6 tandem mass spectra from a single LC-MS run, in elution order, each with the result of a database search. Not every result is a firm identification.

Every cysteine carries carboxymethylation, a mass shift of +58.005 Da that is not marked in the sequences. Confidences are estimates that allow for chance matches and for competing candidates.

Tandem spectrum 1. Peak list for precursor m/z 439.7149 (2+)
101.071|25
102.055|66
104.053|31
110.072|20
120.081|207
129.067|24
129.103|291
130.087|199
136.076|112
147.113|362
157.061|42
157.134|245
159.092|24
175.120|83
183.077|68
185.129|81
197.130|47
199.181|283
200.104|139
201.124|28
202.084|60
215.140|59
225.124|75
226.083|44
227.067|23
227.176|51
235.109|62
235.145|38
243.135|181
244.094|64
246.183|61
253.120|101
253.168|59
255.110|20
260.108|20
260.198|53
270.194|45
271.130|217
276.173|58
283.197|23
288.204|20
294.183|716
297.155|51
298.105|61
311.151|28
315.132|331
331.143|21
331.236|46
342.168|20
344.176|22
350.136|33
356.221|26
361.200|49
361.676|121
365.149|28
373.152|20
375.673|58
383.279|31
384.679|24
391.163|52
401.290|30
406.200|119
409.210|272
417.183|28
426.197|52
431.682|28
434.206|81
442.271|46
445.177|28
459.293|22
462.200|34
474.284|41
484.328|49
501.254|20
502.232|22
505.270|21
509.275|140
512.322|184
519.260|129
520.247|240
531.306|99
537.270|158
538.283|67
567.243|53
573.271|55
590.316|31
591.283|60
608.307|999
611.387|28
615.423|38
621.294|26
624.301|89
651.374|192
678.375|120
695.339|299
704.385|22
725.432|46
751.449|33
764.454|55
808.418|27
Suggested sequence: (fo)-EIAQDFK - very likely, 85%
Mods: formylation on the N-terminus; Precursor error: -3.3 ppm; Explained intensity: 56%; Measured neutral mass: 877.415 Da
Peak identities:
m/z 101.071: Q immonium
m/z 102.055: E immonium
m/z 120.081: F immonium
m/z 129.103: y(1)-H2O
m/z 130.087: y(1)-NH3
m/z 147.113: y(1)
m/z 157.134: internal IA-CO
m/z 185.129: internal IA
m/z 200.104: internal AQ
m/z 243.135: a(2)
m/z 244.094: internal QD
m/z 253.120: b(2)-H2O
m/z 271.130: b(2)
m/z 276.173: y(2)-H2O
m/z 294.183: y(2)
m/z 315.132: internal AQD
m/z 342.168: b(3)
m/z 361.200: y(6)(2+)
m/z 391.163: internal QDF
m/z 409.210: y(3)
m/z 462.200: internal AQDF
m/z 519.260: y(4)-H2O
m/z 520.247: y(4)-NH3
m/z 537.270: y(4)
m/z 567.243: b(5)-H2O
m/z 591.283: y(5)-NH3
m/z 608.307: y(5)

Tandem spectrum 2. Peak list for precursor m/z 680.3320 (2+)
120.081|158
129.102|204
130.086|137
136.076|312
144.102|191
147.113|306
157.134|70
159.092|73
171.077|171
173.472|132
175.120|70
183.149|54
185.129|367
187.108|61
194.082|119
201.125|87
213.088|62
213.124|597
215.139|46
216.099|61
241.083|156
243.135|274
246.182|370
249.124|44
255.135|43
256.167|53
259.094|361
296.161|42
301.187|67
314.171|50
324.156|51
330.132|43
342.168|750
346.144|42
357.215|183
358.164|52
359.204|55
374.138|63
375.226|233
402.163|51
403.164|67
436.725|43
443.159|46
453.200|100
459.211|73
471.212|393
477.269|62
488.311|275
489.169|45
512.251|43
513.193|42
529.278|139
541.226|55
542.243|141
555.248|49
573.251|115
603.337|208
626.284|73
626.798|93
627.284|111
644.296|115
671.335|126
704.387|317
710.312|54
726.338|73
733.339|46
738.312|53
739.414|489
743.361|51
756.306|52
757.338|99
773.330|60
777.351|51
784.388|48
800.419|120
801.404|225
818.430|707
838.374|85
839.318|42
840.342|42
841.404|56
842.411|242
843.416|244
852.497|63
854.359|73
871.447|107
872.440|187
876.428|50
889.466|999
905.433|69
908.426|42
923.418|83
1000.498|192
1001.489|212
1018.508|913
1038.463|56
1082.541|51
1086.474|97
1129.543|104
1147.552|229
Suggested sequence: (fo)-ALEEANTDLEVK - very likely, 90%
Mods: formylation on the N-terminus; Precursor error: -5.2 ppm; Explained intensity: 65%; Measured neutral mass: 1358.649 Da
Peak identities:
m/z 129.102: y(1)-H2O
m/z 130.086: y(1)-NH3
m/z 147.113: y(1)
m/z 185.129: a(2)
m/z 213.124: b(2)
m/z 215.139: internal LE-CO
m/z 216.099: internal NT
m/z 241.083: internal EE-H2O
m/z 243.135: internal LE
m/z 246.182: y(2)
m/z 259.094: internal EE
m/z 314.171: a(3)
m/z 324.156: b(3)-H2O
m/z 330.132: internal EEA
m/z 342.168: b(3)
m/z 357.215: y(3)-H2O
m/z 358.164: internal DLE
m/z 375.226: y(3)
m/z 402.163: internal ANTD
m/z 436.725: y(8)-NH3(2+)
m/z 453.200: b(4)-H2O
m/z 459.211: internal TDLE
m/z 471.212: b(4)
m/z 488.311: y(4)
m/z 542.243: b(5)
m/z 603.337: y(5)
m/z 671.335: precursor-H2O(2+)
m/z 704.387: y(6)
m/z 757.338: b(7)
m/z 800.419: y(7)-H2O
m/z 801.404: y(7)-NH3
m/z 818.430: y(7)
m/z 854.359: b(8)-H2O
m/z 872.440: y(8)-NH3
m/z 889.466: y(8)
m/z 1000.498: y(9)-H2O
m/z 1001.489: y(9)-NH3
m/z 1018.508: y(9)
m/z 1129.543: y(10)-H2O
m/z 1147.552: y(10)

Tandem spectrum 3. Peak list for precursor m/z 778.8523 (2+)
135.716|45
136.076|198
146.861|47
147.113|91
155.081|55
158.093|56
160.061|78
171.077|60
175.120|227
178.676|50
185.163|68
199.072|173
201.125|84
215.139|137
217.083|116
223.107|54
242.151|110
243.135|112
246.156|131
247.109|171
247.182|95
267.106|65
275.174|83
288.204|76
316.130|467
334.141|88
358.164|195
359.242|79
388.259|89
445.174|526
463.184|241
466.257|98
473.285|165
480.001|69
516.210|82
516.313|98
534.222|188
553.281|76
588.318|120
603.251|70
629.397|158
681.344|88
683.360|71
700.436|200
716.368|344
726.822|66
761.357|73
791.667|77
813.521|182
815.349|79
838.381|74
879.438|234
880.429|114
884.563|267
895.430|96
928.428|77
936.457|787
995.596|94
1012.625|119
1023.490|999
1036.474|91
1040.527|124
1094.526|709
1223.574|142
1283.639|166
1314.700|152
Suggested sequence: (fo)-FASEASGYQDNIAR - very likely, 85%
Mods: formylation on the N-terminus; Precursor error: -0.2 ppm; Explained intensity: 59%; Measured neutral mass: 1555.690 Da
Peak identities:
m/z 136.076: Y immonium
m/z 158.093: y(1)-NH3
m/z 175.120: y(1)
m/z 199.072: internal SE-H2O
m/z 217.083: internal SE
m/z 246.156: y(2)
m/z 247.109: b(2)
m/z 316.130: b(3)-H2O
m/z 334.141: b(3)
m/z 359.242: y(3)
m/z 445.174: b(4)-H2O
m/z 463.184: b(4)
m/z 473.285: y(4)
m/z 516.210: b(5)-H2O
m/z 534.222: b(5)
m/z 588.318: y(5)
m/z 716.368: y(6)
m/z 879.438: y(7)
m/z 936.457: y(8)
m/z 1023.490: y(9)
m/z 1094.526: y(10)
m/z 1223.574: y(11)

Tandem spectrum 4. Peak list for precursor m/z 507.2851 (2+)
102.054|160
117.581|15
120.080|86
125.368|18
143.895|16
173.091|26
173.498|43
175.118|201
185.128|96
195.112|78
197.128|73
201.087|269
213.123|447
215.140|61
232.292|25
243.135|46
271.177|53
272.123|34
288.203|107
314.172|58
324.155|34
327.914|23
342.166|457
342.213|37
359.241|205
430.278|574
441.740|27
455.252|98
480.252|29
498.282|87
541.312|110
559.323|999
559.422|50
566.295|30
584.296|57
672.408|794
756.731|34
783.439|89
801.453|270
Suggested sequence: (fo)-LAELEAALR - very likely, 90%
Mods: formylation on the N-terminus; Precursor error: +0.3 ppm; Explained intensity: 92%; Measured neutral mass: 1012.556 Da
Peak identities:
m/z 102.054: E immonium
m/z 173.091: internal AE-CO
m/z 175.118: y(1)
m/z 185.128: a(2)
m/z 195.112: b(2)-H2O
m/z 201.087: internal AE
m/z 213.123: b(2)
m/z 215.140: internal EL-CO
m/z 243.135: internal EL
m/z 271.177: y(2)-NH3
m/z 272.123: internal EAA
m/z 288.203: y(2)
m/z 314.172: a(3)
m/z 324.155: b(3)-H2O
m/z 342.166: b(3)
m/z 342.213: y(3)-NH3
m/z 359.241: y(3)
m/z 430.278: y(4)
m/z 455.252: b(4)
m/z 498.282: precursor-H2O(2+)
m/z 541.312: y(5)-H2O
m/z 559.323: y(5)
m/z 584.296: b(5)
m/z 672.408: y(6)
m/z 783.439: y(7)-H2O
m/z 801.453: y(7)

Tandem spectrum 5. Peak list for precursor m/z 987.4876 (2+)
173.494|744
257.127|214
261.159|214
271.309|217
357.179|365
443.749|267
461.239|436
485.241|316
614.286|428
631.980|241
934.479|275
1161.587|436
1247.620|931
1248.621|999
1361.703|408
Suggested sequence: N(deam)LQQEISDLTEQIAEGGK - likely, 80%; NLQ(deam)QEISDLTEQIAEGGK - long shot, 10%
Positional isomers that this scan does not fully resolve.
Measured neutral mass: 1972.961 Da
Peak identities (top candidate):
m/z 257.127: internal QQ
m/z 261.159: y(3)
m/z 357.179: b(3)
m/z 461.239: y(5)
m/z 485.241: b(4)
m/z 614.286: b(5)
m/z 1247.620: y(12)
m/z 1248.621: y(12) isotope

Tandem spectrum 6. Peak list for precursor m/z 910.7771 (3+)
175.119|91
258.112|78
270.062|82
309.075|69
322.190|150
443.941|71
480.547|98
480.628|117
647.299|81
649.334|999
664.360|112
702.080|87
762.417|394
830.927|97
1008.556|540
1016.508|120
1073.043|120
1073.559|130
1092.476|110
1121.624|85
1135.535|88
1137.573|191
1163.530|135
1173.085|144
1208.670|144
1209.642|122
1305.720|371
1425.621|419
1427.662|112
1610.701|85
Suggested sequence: AADQAELEEIAFDPSLVFIPTEFR plus a sodium ion in place of a proton (+21.982 Da), site not determined - very likely, 90%
Measured neutral mass: 2729.309 Da
Peak identities:
m/z 175.119: y(1)
m/z 258.112: b(3)
m/z 322.190: y(2)
m/z 649.334: y(5)
m/z 762.417: y(6)
m/z 1008.556: y(8)
m/z 1016.508: y(17)(2+)
m/z 1073.043: y(18)(2+)
m/z 1092.476: b(10)
m/z 1121.624: y(9)
m/z 1137.573: y(19)(2+)
m/z 1163.530: b(11)
m/z 1173.085: y(20)(2+)
m/z 1208.670: y(10)
m/z 1305.720: y(11)
m/z 1425.621: b(13)

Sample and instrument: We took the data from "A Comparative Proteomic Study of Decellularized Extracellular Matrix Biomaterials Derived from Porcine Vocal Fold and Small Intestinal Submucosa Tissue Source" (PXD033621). Organism: Sus scrofa. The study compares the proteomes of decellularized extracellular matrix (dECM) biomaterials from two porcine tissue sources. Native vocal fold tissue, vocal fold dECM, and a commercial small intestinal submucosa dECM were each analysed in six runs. The sample: material: vocal fold; treatment: decellularized. Protease: trypsin. Measured on Orbitrap Fusion.